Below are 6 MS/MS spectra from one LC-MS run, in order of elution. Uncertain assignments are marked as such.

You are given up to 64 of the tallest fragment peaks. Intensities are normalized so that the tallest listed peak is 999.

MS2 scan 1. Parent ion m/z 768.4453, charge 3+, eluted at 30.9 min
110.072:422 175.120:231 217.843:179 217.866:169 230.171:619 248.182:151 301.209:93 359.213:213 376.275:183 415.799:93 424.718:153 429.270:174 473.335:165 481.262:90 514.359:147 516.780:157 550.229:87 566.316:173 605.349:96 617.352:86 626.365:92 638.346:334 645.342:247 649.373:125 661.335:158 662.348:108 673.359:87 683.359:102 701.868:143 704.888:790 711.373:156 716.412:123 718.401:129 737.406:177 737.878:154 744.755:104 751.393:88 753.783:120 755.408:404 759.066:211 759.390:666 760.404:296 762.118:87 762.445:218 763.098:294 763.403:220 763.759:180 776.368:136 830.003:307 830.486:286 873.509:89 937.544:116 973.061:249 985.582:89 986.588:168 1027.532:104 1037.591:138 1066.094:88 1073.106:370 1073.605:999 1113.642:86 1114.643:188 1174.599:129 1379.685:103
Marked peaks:
mz,ion
230.171,tag ion
359.213,b1+
376.275,y1+
415.799,y3++
473.335,y2+
645.342,b4+
762.445,parent-H2O+++
830.003,y10++
937.544,y12++
973.061,y13++
ID: [+229.1629]-EATNPPIIQEEK[+229.1629]PK[+229.1629], carrying a sodium ion in place of a proton (+21.982 Da) at an undetermined site
Est. probability: 0.40

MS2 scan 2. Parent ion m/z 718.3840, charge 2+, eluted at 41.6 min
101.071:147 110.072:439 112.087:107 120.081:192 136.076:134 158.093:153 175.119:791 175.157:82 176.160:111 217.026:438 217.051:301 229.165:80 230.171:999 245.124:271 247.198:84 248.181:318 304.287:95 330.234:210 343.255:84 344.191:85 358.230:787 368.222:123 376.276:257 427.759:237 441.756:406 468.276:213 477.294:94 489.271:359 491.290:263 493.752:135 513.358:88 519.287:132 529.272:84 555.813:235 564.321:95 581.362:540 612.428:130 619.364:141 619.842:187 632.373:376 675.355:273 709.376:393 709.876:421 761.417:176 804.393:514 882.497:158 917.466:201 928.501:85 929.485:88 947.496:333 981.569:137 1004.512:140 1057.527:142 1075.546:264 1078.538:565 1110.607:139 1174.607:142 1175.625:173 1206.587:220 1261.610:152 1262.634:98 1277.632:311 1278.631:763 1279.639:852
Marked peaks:
mz,ion
101.071,Imm-Q
112.087,Imm-R-NH3
158.093,y1-NH3+
175.119,y1+
230.171,tag ion
245.124,y2-NH3+
330.234,a1+
344.191,y3-NH3+
358.230,b1+
489.271,b2+
519.287,y5+
632.373,y6+
675.355,b3+
709.376,parent-H2O++
709.876,parent-NH3++
761.417,y7+
804.393,b4+
929.485,y8-H2O+
947.496,y8+
1004.512,b6+
1057.527,b7-H2O+
1075.546,b7+
1078.538,y9+
1174.607,b8+
ID: [+229.1629]-QMWELSAVSR
Est. probability: 0.99
Modified residues: a TMT 6/10/11-plex tag on the N-terminus
Elemental formula: C60[13C]4H103N16[15N]O18S

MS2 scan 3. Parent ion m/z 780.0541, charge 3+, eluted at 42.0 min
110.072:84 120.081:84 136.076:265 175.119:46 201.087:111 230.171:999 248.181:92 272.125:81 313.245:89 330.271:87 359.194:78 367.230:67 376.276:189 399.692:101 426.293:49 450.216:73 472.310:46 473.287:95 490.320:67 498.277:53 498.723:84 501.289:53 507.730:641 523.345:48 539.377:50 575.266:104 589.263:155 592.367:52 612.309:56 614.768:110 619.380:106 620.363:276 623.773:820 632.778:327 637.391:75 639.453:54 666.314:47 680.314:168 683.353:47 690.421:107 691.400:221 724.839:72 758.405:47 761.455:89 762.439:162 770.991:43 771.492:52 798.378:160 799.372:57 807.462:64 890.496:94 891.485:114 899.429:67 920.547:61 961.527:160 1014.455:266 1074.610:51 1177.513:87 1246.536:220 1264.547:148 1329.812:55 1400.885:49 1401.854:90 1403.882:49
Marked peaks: none
ID: none found

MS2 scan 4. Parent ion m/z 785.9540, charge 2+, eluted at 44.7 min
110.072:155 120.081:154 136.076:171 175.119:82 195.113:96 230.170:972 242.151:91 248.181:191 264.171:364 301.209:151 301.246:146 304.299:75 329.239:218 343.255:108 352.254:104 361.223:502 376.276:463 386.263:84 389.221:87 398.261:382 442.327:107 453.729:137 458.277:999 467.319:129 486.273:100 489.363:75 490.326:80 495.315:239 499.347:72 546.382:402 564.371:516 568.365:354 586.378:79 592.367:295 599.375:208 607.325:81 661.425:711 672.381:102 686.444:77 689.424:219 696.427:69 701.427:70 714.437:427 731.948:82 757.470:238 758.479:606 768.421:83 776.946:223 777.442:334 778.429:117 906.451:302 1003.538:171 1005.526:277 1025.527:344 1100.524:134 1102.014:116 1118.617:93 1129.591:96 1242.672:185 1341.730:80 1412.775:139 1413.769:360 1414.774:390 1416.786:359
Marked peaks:
mz,ion
120.081,Imm-F
230.170,tag ion
301.246,a1+
329.239,b1+
376.276,y1+
442.327,b2+
489.363,y2+
546.382,y3+
776.946,parent-H2O++
777.442,parent-NH3++
1025.527,b7+
1129.591,y8+
1242.672,y9+
ID: [+229.1629]-VINAFNDGLK[+229.1629] + a sodium ion in place of a proton (+21.982 Da) (site open)
Est. probability: 0.90

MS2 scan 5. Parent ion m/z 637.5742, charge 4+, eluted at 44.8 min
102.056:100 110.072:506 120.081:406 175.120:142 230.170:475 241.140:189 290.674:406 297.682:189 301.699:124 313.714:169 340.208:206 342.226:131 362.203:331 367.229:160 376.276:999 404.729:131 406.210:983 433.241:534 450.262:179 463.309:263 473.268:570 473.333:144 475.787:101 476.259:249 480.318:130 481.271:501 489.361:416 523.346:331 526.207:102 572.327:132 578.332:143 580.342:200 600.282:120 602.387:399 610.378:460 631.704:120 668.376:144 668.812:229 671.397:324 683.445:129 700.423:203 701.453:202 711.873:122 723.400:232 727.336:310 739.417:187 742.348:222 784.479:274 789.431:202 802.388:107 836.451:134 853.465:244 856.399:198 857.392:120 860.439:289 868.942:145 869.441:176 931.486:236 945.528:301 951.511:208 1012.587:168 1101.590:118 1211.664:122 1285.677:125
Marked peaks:
mz,ion
102.056,Imm-E
110.072,Imm-H
120.081,Imm-F
230.170,tag ion
297.682,b3++
362.203,b4++
367.229,b1+
376.276,y1+
463.309,y2+
476.259,b6++
480.318,b2+
578.332,y3+
600.282,y8++
668.812,y9++
723.400,b4+
742.348,y10++
789.431,y5+
856.399,y12++
951.511,b6+
1211.664,b8+
ID: [+229.1629]-HLNEIDLFHC[+57.0215]IDPNDSK[+229.1629] with a sodium ion in place of a proton (+21.982 Da); the site is not settled
Est. probability: 0.90

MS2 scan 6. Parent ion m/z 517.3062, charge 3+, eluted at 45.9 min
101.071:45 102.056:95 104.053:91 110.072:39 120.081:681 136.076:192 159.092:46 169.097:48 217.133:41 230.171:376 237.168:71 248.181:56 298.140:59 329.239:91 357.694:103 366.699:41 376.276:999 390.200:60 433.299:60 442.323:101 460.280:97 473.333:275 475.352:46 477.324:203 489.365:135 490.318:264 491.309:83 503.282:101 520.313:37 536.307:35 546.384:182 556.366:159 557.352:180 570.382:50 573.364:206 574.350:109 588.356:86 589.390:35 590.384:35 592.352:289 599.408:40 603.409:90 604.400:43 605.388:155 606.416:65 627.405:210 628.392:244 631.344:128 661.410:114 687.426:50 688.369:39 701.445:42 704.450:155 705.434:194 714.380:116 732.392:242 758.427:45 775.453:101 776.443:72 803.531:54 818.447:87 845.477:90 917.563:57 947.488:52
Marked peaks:
mz,ion
120.081,Imm-F
230.171,tag ion
329.239,b1+
376.276,y1+
442.323,b2+
489.365,y2+
546.384,y3+
556.366,b3+
599.408,a4+
627.405,b4+
661.410,y4+
758.427,y5-H2O+
775.453,parent++
776.443,y5+
ID: [+229.1629]-VINAFDDGLK[+229.1629]
Est. probability: 0.80
Other candidates: [+229.1629]-VIN[+0.9840]AFNDGLK[+229.1629] (prob. 0.05)
The evidence is split between these peptides.
Probably mixed in: [+229.1629]-C[+57.0215]LQTLLDTK[+229.1629] (3+), giving y2+ 477.324, y3+ 592.352, b3+ 631.344, y4+ 705.434, b4+ 732.392, b5+ 845.477

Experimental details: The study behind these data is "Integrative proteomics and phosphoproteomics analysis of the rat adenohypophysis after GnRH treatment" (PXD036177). The analysed material came from Rattus norvegicus. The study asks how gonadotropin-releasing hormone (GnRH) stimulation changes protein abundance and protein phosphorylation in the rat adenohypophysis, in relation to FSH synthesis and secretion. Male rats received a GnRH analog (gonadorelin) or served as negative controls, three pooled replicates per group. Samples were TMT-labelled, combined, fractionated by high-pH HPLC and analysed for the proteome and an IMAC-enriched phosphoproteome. Sample conditions: material: adenohypophysis; multiplexed conditions: negative control and GnRH (gonadorelin) treated. The protease here was trypsin. The mass spectrometer used was Q Exactive HF, with HCD as the fragmentation method.